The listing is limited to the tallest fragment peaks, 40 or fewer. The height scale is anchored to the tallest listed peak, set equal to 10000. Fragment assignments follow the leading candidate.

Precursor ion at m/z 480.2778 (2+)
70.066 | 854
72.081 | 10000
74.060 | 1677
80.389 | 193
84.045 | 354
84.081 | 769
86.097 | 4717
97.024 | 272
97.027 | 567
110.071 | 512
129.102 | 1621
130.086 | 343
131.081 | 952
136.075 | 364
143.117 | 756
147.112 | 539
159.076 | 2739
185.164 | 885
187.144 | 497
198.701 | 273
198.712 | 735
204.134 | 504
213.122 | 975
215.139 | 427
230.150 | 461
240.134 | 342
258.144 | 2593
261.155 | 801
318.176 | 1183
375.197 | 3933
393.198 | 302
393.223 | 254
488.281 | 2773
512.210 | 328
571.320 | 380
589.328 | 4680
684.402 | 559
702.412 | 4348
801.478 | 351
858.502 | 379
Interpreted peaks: y1 +K = 147.112; y2 +G = 204.134; y3 +G = 261.155; y4 +G = 318.176; y5 +G = 375.197; y6 +L = 488.281; y7 +T = 589.328; y8 +L = 702.412; y9 +V = 801.478; y10 +G = 858.502; b2 +TG = 159.076; b3 +V = 258.144; y1-H2O = 129.102; y1-NH3 = 130.086; y7-H2O = 571.320; y8-H2O = 684.402; b3-H2O = 240.134; a1 = 74.060; a2 = 131.081; a3 = 230.150; internal LT-CO = 187.144; internal LT = 215.139; immonium V = 72.081; immonium K-NH3 = 84.081; immonium L/I = 86.097
Proposed sequence: TGVLTLGGGGK
How sure: high, 99%
Molecular formula: C41H74N12O14; Calculated mass: 958.5447 Da; Bonds covered: 10 of 10; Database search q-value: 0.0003; Species: Bos taurus

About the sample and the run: This sample is of Bos taurus origin. The study asks how infection with the parasite Theileria annulata changes the protein cargo of extracellular vesicles released by host cells. EV were isolated from a bovine lymphosarcoma cell line (BL20) and the same line infected in vitro with T. annulata (TBL20), with six biological replicates each, and compared by label-free proteomics. Protease used: trypsin. Note that the instrument was Q Exactive.